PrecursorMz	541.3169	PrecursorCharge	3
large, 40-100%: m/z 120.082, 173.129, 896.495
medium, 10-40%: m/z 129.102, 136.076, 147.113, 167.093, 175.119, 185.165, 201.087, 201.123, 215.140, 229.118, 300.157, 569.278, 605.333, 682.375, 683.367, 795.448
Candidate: ISIVEALTLLNNH[+57.0215]K (0.70); alternatively another sequence or form (0.30)
Peak identities:
y1-18 129.102
y1 147.113
a2 173.129
int(EA) 201.087
b2 201.123
int(LT) 215.140
int(VE) 229.118
int(VEA) 300.157
y4 569.278
y10^2 605.333
y6 795.448
y7 896.495

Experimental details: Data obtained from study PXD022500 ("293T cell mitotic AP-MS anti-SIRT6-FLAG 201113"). Species of origin: Homo sapiens. Recorded for this sample: strain: HEK293T; material: cells; treatment: paclitaxel (mitotic arrest); time: mitosis; medium: DMEM with 10% fetal bovine serum; extract: anti-FLAG immunoprecipitation, in-gel digest. The enzyme used for digestion was trypsin. MS2 spectra: HCD, acquired on Q Exactive HF.